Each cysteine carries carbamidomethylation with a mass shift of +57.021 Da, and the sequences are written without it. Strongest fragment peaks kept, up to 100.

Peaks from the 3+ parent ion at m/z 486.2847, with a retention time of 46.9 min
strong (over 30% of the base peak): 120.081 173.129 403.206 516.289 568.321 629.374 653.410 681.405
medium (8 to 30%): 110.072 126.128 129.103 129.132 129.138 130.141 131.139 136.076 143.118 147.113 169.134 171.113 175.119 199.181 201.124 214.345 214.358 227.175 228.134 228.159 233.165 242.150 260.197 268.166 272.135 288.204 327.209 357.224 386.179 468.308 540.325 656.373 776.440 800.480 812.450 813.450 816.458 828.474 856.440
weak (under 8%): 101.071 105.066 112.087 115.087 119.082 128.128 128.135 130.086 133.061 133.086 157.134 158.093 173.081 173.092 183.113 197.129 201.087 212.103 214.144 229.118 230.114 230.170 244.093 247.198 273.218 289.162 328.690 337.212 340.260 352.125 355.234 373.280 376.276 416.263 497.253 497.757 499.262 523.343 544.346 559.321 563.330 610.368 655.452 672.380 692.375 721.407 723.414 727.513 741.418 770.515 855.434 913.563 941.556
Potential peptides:
1) LSRPNIFILNNR, 99%
Formula: C65H109N21O17 | Calculated monoisotopic mass: 1455.8310 Da | Precursor mass error: +0.8 ppm | Backbone bonds with an ion: 10 of 11 | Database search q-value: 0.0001 | Source protein: Mitofusin-2 (MFN2, O95140) | Location: 248-259 | Residues whose order the peaks leave open: P4-N5
Ions assigned:
120.081	immonium F
516.289	y_4
629.374	y_5
173.129	a_2
653.410	a_6
568.321	b_5
681.405	b_6
403.206	y_3
828.474	b_7
175.119	y_1
201.124	b_2
776.440	y_6
800.480	a_7
199.181	int IL-CO
386.179	y_3-NH3
227.175	int IL
228.134	int NI
357.224	b_3
540.325	a_5
272.135	y_2-NH3
212.103	int PN
672.380	y_11++
158.093	y_1-NH3
289.162	y_2
183.113	b_2-H2O
499.262	y_4-NH3
941.556	b_8
913.563	a_8
112.087	immonium R-NH3

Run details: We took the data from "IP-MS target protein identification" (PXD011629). Conditions of this sample: material: SDS-PAGE gel band of immunoprecipitate; treatment: immunoprecipitation with monoclonal antibody; extract: antibody pull-down, in-gel digest. Enzymatic digestion was performed using trypsin. Fragmentation was done with HCD.